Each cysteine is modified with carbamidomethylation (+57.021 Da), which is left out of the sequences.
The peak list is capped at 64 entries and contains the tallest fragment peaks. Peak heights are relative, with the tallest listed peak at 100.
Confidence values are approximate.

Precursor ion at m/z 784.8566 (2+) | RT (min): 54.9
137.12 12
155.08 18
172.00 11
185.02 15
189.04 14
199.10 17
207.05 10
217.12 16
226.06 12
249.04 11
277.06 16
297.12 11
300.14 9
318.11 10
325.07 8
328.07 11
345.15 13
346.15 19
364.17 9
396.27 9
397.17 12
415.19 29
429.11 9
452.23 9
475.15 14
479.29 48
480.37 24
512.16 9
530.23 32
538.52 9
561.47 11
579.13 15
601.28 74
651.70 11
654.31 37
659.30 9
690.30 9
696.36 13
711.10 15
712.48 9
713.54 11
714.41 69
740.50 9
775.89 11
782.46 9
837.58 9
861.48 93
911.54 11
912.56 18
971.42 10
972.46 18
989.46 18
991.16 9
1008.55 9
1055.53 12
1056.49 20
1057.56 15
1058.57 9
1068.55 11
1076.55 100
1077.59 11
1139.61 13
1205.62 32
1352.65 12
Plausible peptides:
1) ESFESQFLADTER(+10.01), 99%
Modifications: a heavy SILAC label on R13 | Molecular formula: C61[13C]6H99N13[15N]4O26 | Calculated mass: 1567.7030 Da | Explained intensity: 55% | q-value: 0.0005 | Protein: Cullin-1 (CUL1, Q13616) | Location: 230-242
Ion assignments: 185.02 y1, 189.04 a2, 199.10 b2-H2O, 217.12 b2, 297.12 y2-NH3, 346.15 b3-H2O, 364.17 b3, 397.17 y3-H2O, 415.19 y3, 475.15 b4-H2O, 530.23 y4, 601.28 y5, 690.30 b6-H2O, 696.36 y6-H2O, 714.41 y6, 775.89 parent-H2O++, 861.48 y7, 972.46 y8-NH3, 989.46 y8, 1076.55 y9, 1077.59 y9 isotope, 1205.62 y10, 1352.65 y11

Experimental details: Organism(s): Homo sapiens. The study maps the human mitochondrial TOM complex interactome and identifies TRABD as a new interactor. In this dataset, HEK293 cells were treated with TRABD siRNA or non-targeting siRNA, SILAC labelled, and lysates were mixed to measure the effect of TRABD knockdown on the cellular proteome, in four biological replicates with a label switch. Sample conditions: strain: HEK293 Flp-In T-REx; material: whole cell lysate; medium: SILAC DMEM high glucose with 10% dialyzed FBS; time: 72 h after siRNA transfection; silac mix: TRABD siRNA versus non-targeting siRNA. Proteins were cut into peptides with trypsin. MS instrument: Orbitrap Ascend | fragmentation: HCD. MS2 resolution: low (0.5 m/z tolerance).